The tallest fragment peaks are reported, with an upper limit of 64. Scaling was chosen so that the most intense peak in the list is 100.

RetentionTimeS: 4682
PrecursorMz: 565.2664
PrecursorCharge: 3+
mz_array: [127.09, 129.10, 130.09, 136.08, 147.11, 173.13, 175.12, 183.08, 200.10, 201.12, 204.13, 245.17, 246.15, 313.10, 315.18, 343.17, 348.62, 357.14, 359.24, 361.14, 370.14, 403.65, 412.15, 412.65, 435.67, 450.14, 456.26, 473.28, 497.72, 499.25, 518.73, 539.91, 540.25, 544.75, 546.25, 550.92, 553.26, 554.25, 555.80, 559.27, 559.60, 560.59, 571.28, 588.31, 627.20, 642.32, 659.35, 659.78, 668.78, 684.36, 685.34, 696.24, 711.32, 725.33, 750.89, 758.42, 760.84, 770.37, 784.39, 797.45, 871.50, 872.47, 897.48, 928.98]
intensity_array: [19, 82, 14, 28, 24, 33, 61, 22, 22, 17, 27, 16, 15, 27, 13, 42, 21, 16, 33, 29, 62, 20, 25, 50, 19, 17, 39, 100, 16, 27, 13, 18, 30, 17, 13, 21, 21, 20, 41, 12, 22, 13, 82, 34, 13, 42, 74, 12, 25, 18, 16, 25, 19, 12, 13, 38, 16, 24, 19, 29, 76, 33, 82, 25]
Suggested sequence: RADLDAQLVADNIAR, carrying an iron(III) ion in place of three protons (+52.911 Da) at an undetermined site [0.90]
Observed mass: 1692.777 Da
What each peak is:
  473.28 y(4)
  571.28 y(5)-NH3
  871.50 y(8)
  659.35 y(6)
  175.12 y(1)
  642.32 y(6)-NH3
  343.17 b(3)
  456.26 b(4)
  758.42 y(7)
  588.31 y(5)
  359.24 y(3)
  412.15 b(7)++
  559.60 precursor-H2O+++ isotope
  246.15 y(2)
  315.18 a(3)
  559.27 precursor-H2O+++

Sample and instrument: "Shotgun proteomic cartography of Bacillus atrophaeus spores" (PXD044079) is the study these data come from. The sample under study is from Bacillus atrophaeus ATCC 9372. Conditions of this sample: strain: ATCC 9372; material: spores; extract: SDS-PAGE single band, trypsin digest. Digestion of the proteins employed trypsin. Run on Q Exactive HF.